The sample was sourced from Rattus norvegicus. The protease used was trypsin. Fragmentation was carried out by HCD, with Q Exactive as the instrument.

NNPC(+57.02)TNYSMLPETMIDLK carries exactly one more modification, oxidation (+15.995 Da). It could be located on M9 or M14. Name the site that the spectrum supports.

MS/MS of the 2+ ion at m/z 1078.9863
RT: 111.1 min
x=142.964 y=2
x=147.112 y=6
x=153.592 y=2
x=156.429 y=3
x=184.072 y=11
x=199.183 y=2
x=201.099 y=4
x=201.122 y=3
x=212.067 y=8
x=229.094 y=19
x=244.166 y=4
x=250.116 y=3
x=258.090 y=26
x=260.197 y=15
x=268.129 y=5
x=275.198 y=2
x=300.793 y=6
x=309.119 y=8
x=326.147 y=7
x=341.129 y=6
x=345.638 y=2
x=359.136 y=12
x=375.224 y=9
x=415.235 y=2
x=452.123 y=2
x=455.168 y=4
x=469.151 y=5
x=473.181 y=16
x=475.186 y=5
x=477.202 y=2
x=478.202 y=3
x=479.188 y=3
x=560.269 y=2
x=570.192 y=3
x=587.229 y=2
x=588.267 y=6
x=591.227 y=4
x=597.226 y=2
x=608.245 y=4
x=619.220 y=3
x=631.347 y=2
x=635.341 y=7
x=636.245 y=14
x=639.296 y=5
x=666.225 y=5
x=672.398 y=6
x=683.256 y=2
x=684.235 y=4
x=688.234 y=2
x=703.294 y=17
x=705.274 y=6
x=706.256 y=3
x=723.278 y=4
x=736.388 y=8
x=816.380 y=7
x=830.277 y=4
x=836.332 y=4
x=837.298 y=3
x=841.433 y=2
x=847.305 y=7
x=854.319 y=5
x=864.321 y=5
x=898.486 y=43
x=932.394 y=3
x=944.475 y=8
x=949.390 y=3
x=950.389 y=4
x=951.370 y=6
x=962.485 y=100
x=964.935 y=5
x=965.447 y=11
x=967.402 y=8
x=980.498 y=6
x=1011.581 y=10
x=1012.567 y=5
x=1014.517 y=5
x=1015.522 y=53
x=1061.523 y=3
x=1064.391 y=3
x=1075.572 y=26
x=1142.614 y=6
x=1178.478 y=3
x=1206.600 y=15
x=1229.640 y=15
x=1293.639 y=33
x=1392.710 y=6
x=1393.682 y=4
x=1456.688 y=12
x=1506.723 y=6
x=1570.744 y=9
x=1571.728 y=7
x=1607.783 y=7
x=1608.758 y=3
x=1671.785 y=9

The observation of y6 at 736.388, y8 at 962.485 and y9 at 1075.572 is consistent with M14 and inconsistent with M9. Position of the modification: M14. Written out: NNPC(+57.02)TNYSMLPETM(+15.99)IDLK.

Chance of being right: 0.99
Peak assignments:
147.112	y1
260.197	y2
375.224	y3
635.341	y5
736.388	y6
962.485	y8
1075.572	y9
1206.600	y10
1293.639	y11
1456.688	y12
1570.744	y13
1671.785	y14
964.935	y16^2
229.094	b2
326.147	b3
587.229	b5
864.321	b7
951.370	b8
898.486	y8-CH4SO
944.475	y8-H2O
1142.614	y10-CH4SO
1229.640	y11-CH4SO
1392.710	y12-CH4SO
1607.783	y14-CH4SO
212.067	b2-NH3
309.119	b3-NH3
469.151	b4-NH3
570.192	b5-NH3
683.256	b6-H2O
684.235	b6-NH3
847.305	b7-NH3
1064.391	b9-H2O
1178.478	b10-NH3
201.099	a2
836.332	a7
258.090	internal-PC(+57.02)
341.129	internal-PC(+57.02)T-H2O
359.136	internal-PC(+57.02)T
473.181	internal-NPC(+57.02)T
475.186	internal-PETM(+15.99)
477.202	internal-TM(+15.99)ID
588.267	internal-PETM(+15.99)I
636.245	internal-PC(+57.02)TNY
703.294	internal-PETM(+15.99)ID
723.278	internal-PC(+57.02)TNYS